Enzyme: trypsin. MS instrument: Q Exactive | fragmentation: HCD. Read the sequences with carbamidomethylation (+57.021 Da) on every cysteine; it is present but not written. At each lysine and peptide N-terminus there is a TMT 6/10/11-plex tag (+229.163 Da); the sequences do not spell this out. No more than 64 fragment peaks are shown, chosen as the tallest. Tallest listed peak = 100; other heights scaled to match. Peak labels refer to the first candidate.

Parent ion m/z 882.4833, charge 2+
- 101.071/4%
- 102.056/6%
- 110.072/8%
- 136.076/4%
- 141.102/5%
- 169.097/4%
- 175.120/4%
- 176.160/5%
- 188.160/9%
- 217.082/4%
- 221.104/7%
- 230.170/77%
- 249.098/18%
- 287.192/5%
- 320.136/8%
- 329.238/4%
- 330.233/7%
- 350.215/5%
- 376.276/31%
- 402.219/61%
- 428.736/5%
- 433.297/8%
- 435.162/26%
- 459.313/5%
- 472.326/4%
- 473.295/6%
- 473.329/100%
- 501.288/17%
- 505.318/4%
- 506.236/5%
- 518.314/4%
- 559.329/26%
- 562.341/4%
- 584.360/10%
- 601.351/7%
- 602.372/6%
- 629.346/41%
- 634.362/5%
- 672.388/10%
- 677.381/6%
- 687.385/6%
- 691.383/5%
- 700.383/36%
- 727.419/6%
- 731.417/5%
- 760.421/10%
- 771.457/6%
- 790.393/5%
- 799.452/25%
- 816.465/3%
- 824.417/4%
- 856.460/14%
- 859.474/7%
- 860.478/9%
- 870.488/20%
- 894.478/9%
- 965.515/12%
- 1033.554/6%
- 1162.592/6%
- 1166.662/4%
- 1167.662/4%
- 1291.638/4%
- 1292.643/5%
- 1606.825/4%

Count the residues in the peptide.
It has 12 residues.

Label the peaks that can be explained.
376.276 (y1 +K); 473.329 (y2 +P); 602.372 (y3 +E); 731.417 (y4 +E); 894.478 (y5 +Y); 965.515 (y6 +A); 287.192 (b1 +G); 402.219 (b2 +D); 501.288 (b3 +V); 629.346 (b4 +Q); 700.383 (b5 +A); 799.452 (b6 +V); 870.488 (b7 +A); 1033.554 (b8 +Y); 1162.592 (b9 +E); 1291.638 (b10 +E); 584.360 (y3-18); 473.295 (a3); 601.351 (a4); 672.388 (a5); 771.457 (a6); 101.071 (Q immonium); 102.056 (E immonium); 136.076 (Y immonium); 230.170 (intact tag); 1292.643 (b10+i)

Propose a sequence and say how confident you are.
GDVQAVAYEEPK
Estimated confidence: secure
Could also be: none close

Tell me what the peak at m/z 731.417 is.
The signal at m/z 731.417 is annotated y4: the last 4 residues (EEPK), charge 1+.

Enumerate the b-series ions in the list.
b1, b2, b3, b4, b5, b6, b7, b8, b9 and b10.

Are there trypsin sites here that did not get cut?
Count: 0.

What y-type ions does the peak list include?
y1, y2, y3, y4, y5 and y6.